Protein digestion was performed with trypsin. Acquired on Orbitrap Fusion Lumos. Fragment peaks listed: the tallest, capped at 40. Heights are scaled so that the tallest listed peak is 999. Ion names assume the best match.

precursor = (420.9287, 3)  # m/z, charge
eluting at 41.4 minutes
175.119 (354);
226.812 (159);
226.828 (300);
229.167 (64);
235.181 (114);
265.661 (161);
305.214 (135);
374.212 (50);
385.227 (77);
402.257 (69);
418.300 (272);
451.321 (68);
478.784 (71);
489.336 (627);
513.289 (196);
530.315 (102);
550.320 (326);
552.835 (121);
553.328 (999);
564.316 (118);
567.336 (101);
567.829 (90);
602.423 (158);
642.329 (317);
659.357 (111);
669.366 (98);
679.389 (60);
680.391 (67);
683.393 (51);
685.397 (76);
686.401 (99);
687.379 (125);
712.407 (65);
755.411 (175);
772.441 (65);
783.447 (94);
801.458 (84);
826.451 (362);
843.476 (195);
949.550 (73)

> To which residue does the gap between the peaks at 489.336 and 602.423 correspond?
Gap of 113.087 observed, consistent with residue mass 113.084 for leucine or isoleucine (L/I).

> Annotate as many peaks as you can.
175.119 (y1), 402.257 (y3), 530.315 (y4), 265.661 (y4^2+), 659.357 (y5), 772.441 (y6), 843.476 (y7), 418.300 (b1), 489.336 (b2), 602.423 (b3), 385.227 (y3-17), 513.289 (y4-17), 642.329 (y5-17), 755.411 (y6-17), 826.451 (y7-17), 305.214 (tag ion)

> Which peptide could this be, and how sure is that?
[TMTpro]-IAIEQARR, 0.99

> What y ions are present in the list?
y1, y3, y4, y5, y6 and y7.

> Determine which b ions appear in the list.
b1, b2 and b3.

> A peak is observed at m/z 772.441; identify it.
m/z 772.441 = y6; the last 6 residues (IEQARR), charge 1+.